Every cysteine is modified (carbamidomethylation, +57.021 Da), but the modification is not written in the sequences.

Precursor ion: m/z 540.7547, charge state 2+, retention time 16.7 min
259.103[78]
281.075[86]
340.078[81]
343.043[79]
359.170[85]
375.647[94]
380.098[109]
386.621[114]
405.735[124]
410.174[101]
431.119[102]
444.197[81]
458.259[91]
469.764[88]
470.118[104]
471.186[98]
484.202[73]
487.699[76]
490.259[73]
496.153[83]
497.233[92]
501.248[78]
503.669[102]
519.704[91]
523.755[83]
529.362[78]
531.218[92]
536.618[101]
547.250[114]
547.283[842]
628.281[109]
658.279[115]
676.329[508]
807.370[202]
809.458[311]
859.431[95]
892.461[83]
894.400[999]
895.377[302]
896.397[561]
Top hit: SVSMEGSVER (0.99)
PTMs: none
Theoretical neutral mass: 1079.4917 Da
Mass error: +2.9 ppm
Explained intensity: 40%
Backbone bonds with an ion: 6 of 9
Protein's organism: Caulobacter vibrioides
Observed mass: 1079.495 Da
Assigned peaks:
490.26	y4+
497.23	y9++
547.28	y5+
676.33	y6+
807.37	y7+
894.40	y8+

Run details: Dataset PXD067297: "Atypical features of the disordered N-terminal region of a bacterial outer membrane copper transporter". Sampled organism(s): Caulobacter vibrioides NA1000. Conditions of this sample: strain: NA1000; medium: PYE. Enzyme: trypsin. Note that the instrument was timsTOF Pro.